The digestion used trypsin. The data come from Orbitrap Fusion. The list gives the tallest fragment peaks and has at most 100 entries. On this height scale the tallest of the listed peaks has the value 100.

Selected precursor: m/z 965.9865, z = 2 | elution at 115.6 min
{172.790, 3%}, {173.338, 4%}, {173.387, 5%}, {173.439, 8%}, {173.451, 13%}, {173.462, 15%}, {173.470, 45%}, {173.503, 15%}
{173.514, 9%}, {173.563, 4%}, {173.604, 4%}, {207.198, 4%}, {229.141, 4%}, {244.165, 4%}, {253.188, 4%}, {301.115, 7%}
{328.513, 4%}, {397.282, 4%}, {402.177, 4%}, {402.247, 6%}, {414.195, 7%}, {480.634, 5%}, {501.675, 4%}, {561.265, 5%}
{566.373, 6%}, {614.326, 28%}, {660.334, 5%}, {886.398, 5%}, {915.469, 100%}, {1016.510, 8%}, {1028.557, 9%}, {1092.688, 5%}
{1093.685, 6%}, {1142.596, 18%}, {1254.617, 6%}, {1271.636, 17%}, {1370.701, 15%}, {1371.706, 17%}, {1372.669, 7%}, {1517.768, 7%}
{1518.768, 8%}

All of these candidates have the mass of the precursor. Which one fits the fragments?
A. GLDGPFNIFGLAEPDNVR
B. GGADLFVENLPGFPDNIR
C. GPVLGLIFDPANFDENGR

(B)

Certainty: 99%
Annotated peaks:
301.115 b4
402.247 y3
414.195 b5
561.265 b6
614.326 y5
660.334 b7
886.398 b9-NH3
915.469 y8
1016.510 b10
1028.557 y9
1142.596 y10
1254.617 y11-NH3
1271.636 y11
1370.701 y12
1371.706 y12 M+1
1517.768 y13
1518.768 y13 M+1